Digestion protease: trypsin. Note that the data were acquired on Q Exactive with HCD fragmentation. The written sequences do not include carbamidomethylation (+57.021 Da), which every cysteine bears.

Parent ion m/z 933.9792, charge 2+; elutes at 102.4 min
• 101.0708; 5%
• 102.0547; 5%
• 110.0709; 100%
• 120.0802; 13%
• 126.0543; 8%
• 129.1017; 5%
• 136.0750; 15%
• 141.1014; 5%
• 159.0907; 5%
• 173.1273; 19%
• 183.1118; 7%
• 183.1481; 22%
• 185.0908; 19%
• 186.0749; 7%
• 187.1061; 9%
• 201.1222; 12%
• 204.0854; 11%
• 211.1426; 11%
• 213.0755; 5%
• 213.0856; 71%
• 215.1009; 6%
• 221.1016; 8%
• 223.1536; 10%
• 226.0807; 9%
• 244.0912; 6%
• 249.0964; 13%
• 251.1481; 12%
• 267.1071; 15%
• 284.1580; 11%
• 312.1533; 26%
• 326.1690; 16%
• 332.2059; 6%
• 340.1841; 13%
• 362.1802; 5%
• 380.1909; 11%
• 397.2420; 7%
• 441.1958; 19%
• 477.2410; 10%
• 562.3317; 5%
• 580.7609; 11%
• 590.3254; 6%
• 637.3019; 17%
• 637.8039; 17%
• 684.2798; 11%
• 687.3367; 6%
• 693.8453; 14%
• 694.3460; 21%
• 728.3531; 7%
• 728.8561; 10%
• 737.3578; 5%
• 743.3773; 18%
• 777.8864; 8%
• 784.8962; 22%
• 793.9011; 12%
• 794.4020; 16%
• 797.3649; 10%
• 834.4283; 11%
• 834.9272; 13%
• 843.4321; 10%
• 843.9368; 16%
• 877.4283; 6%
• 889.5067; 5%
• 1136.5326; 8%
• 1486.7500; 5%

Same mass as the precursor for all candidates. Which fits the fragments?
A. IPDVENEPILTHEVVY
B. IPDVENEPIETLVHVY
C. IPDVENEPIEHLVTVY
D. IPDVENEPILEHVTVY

Answer: C
The counts of b and y ions that match are 6 for A, 7 for B, 10 for C and 8 for D.

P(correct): 99%
Fragment annotation: immonium E 102.05; immonium H 110.07; immonium Y 136.08; a2 183.15; b2 211.14; int. PDV 312.15; b3 326.17; int. EPI 340.18; int. IEH-H2O 362.18; int. IEH 380.19; int. PDVE 441.20; int. PIEH 477.24; int. PIEHL 590.33; b11++ 637.30; b11++ isotope 637.80; int. PDVENE 684.28; b12++ 693.85; b12++ isotope 694.35; b13++ 743.38; b14-H2O++ 784.90; b14++ 793.90; b14++ isotope 794.40; b7 797.36; b15-H2O++ 834.43; b15-NH3++ 834.93; b15++ 843.43; b15++ isotope 843.94; y15++ 877.43; b10 1136.53